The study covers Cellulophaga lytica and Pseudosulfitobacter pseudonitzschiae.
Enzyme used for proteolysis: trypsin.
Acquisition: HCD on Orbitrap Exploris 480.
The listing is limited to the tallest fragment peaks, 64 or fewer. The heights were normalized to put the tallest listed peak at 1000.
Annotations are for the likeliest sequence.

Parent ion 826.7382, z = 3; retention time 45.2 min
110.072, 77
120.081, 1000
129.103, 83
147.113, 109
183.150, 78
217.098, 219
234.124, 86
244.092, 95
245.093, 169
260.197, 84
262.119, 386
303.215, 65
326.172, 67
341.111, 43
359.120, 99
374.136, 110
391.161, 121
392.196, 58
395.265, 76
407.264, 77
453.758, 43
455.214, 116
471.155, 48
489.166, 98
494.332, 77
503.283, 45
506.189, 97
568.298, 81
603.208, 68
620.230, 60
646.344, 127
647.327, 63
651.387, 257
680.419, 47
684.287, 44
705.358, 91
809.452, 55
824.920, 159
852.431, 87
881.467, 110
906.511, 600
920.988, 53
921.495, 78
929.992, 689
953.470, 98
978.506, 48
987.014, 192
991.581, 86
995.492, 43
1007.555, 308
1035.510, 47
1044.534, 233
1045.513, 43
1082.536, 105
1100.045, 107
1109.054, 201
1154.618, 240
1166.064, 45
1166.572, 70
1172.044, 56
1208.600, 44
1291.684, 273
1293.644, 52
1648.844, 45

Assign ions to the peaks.
147.113 → y1 +K
260.197 → y2 +L
407.264 → y3 +F
651.387 → y5 +PF
809.452 → y7 +GT
906.511 → y8 +P
453.758 → y8 2+
1007.555 → y9 +T
1154.618 → y10 +F
1291.684 → y11 +H
646.344 → y11 2+
1648.844 → y14 +DEI
824.920 → y14 2+
881.467 → y15 2+ +I
929.992 → y16 2+ +P
987.014 → y17 2+ +N
1044.534 → y18 2+ +D
1109.054 → y19 2+ +E
1166.064 → y20 2+ +N
262.119 → b2 +FN
391.161 → b3 +E
506.189 → b4 +D
620.230 → b5 +N
129.103 → y1-H2O
920.988 → y16-H2O 2+
978.506 → y17-NH3 2+
1035.510 → y18-H2O 2+
1100.045 → y19-H2O 2+
245.093 → b2-NH3
374.136 → b3-NH3
489.166 → b4-NH3
603.208 → b5-NH3
234.124 → a2
244.092 → internal NE
326.172 → internal PID
341.111 → internal NED-H2O
359.120 → internal NED
392.196 → internal PFF
455.214 → internal PIDE
568.298 → internal PIDEI
705.358 → internal PIDEIH
110.072 → immonium H
120.081 → immonium F
921.495 → y16-H2O 2+ isotope
1166.572 → y20 2+ isotope

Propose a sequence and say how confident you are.
FNEDNPIDEIHFTPGTPFFLK
How sure: 99%

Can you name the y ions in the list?
y1, y2, y3, y5, y7, y8, y9, y10, y11, y14, y15, y16, y17, y18, y19 and y20.

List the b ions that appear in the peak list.
b2, b3, b4 and b5.